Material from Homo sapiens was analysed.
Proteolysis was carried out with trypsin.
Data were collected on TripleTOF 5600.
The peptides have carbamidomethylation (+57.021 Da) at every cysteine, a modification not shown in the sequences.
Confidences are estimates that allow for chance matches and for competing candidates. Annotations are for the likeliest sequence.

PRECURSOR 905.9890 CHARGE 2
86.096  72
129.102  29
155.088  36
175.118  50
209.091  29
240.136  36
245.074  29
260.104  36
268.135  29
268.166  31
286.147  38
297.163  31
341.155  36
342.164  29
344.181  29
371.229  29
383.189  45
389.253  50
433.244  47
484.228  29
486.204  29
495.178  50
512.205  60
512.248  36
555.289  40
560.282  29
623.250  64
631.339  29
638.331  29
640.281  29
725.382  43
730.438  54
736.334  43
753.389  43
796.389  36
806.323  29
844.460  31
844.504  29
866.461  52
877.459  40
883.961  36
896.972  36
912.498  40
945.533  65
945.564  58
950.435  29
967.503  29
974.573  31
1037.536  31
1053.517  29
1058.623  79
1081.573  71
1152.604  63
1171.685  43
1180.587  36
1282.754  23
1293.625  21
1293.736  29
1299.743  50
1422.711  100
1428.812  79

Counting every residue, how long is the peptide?
Residue count: 15.

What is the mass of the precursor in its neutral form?
Subtract 1.00728 from the m/z and multiply the result by 2: 1809.963 Da.

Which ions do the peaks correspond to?
175.118 [y1]; 389.253 [y3]; 730.438 [y6]; 844.504 [y7]; 945.533 [y8]; 1058.623 [y9]; 1171.685 [y10]; 1299.743 [y11]; 1428.812 [y12]; 268.135 [b2]; 512.205 [b4]; 967.503 [b8]; 1180.587 [b10]; 1422.711 [b12]; 1282.754 [y11-17]; 495.178 [b4-17]; 623.250 [b5-17]; 736.334 [b6-17]; 950.435 [b8-17]; 638.331 [b11-18^2]; 753.389 [b13-18^2]; 896.972 [precursor-18^2]; 245.074 [int(DE)]; 344.181 [int(LET)]; 86.096 [L/I immonium]

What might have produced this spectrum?
(-17.03)-QRDEQLLTNVLETLR - confident

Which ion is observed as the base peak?
The ion b12 accounts for m/z 1422.711: the first 12 residues (QRDEQLLTNVLE), charge 1+.

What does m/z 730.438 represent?
At m/z 730.438 the ion is y6, which denotes the last 6 residues (VLETLR), charge 1+.

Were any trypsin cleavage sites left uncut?
1 altogether: after R2.